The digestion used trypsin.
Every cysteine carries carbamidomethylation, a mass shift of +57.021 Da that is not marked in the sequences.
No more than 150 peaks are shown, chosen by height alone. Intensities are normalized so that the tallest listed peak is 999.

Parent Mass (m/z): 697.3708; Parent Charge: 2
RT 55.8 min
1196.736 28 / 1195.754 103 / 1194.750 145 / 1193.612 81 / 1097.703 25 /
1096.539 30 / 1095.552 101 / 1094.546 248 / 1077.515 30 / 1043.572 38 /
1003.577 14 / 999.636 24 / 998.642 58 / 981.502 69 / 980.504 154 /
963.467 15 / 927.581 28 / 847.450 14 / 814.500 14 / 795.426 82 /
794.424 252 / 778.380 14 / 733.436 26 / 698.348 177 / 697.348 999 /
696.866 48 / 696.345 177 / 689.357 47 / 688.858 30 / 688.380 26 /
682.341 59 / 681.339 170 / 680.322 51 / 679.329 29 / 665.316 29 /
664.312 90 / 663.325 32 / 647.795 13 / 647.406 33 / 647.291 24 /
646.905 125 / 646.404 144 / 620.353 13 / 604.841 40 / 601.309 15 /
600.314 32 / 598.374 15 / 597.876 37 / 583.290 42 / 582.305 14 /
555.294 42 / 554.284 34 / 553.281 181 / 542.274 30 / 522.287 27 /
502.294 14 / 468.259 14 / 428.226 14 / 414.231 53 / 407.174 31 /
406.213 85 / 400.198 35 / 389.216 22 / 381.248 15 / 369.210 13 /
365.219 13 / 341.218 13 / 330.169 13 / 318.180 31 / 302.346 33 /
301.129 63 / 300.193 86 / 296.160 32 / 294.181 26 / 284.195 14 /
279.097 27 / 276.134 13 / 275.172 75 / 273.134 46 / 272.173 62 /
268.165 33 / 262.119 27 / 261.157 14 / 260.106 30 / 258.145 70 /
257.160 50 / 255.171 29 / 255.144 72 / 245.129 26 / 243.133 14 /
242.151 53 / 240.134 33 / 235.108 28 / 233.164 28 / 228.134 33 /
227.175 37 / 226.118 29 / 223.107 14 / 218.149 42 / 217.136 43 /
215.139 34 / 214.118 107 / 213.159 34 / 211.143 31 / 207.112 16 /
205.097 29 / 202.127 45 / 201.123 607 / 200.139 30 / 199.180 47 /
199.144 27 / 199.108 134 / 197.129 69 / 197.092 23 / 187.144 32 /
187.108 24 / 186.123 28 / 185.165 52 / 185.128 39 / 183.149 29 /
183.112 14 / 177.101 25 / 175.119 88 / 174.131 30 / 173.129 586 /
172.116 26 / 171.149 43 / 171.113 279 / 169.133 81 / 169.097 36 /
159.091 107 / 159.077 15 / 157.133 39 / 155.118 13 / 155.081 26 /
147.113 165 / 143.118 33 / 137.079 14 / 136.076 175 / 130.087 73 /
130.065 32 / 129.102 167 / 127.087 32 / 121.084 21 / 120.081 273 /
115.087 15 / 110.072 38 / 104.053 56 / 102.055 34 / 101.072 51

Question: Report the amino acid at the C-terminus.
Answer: Lysine, K.

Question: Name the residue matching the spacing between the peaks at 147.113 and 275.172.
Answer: That is a gap of 128.059, so it matches glutamine (Q) (residue mass 128.059).

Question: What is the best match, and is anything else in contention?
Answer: SLVNWIQFMQK
Probability: 99%

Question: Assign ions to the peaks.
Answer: 101.072 Imm-Q | 104.053 Imm-M | 120.081 Imm-F | 121.084 Imm-F 13C | 129.102 y1-H2O | 130.087 y1-NH3 | 147.113 y1 | 159.091 Imm-W | 173.129 a2 | 174.131 a2 13C | 183.112 b2-H2O | 185.165 int(LV-CO) | 186.123 int(VN-CO) | 201.123 b2 | 202.127 b2 13C | 213.159 int(LV) | 214.118 int(VN) | 242.151 int(IQ) | 257.160 y2-H2O | 258.145 y2-NH3 | 260.106 int(MQ) | 273.134 int(NW-CO) | 275.172 y2 | 276.134 int(QF) | 300.193 b3 | 301.129 int(NW) | 389.216 int(IQF) | 400.198 int(VNW) | 406.213 y3 | 407.174 int(QFM) | 414.231 b4 | 542.274 int(NWIQ) | 553.281 y4 | 554.284 y4 13C | 582.305 b5-H2O | 583.290 b5-NH3 | 600.314 b5 | 664.312 y5-NH3 | 665.316 y5-NH3 13C | 681.339 y5 | 682.341 y5 13C | 688.858 precursor-NH3 2+ | 689.357 precursor-NH3 2+ 13C | 794.424 y6 | 795.426 y6 13C | 963.467 y7-NH3 | 980.504 y7 | 981.502 y7 13C | 1077.515 y8-NH3 | 1094.546 y8 | 1095.552 y8 13C | 1193.612 y9

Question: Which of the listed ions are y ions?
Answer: y1, y2, y3, y4, y5, y6, y7, y8 and y9.

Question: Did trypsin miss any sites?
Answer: No site was missed.

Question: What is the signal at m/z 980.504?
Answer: The peak at m/z 980.504 belongs to y7, i.e. the last 7 residues (WIQFMQK), charge 1+.

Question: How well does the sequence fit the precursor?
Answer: Theoretical m/z = 697.3685, thus error = +3.3 ppm.